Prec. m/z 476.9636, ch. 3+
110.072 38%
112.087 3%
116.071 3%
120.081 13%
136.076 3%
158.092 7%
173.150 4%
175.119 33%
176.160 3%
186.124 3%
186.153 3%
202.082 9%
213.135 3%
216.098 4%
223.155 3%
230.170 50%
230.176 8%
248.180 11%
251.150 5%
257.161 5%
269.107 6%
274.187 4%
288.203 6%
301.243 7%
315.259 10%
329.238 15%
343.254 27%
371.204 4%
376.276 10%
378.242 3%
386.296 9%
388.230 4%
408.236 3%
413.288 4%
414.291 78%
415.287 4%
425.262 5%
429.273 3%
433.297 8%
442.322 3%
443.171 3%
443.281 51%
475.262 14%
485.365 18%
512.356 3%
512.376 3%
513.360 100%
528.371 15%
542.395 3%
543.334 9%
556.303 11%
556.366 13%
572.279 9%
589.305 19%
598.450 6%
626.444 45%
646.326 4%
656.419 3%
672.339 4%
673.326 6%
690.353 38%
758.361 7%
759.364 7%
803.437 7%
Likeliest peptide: (+229.16)-LAVLITNSNVR
Confidence: 99%
Close rivals: none
Modifications: a TMT 6/10/11-plex tag on the N-terminus; Error: +1.9 ppm; Explained intensity: 62%; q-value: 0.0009; From protein: Galactokinase (GALK1, P51570); Residues: 218-228; Order taken from the database: none
Peak annotations:
- 513.360: b_3
- 414.291: b_2
- 230.170: cleaved tag
- 626.444: b_4
- 690.353: y_6
- 175.119: y_1
- 343.254: b_1
- 589.305: y_5
- 485.365: a_3
- 475.262: y_4
- 315.259: a_1
- 386.296: a_2
- 572.279: y_5-NH3
- 202.082: internal NS
- 803.437: y_7
- 158.092: y_1-NH3
- 673.326: y_6-NH3
- 598.450: a_4
- 257.161: y_2-NH3
- 274.187: y_2
- 216.098: internal TN
- 371.204: y_3-NH3
- 672.339: y_6-H2O
- 388.230: y_3
- 112.087: Imm-R-NH3
Likely interfering peptide: (+229.16)-VNILSDMHLR (3+, m/z 476.27): y_2 288.203, y_3 425.262, b_2 443.281, y_4 556.303, b_3 556.366, y_6 758.361

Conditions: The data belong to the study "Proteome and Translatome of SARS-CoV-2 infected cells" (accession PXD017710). The sample under study is from Homo sapiens. Conditions of this sample: run type: fraction series; material: cells; fraction: 8. Digestion enzyme: trypsin. Instrument = Q Exactive HF; fragmentation = HCD.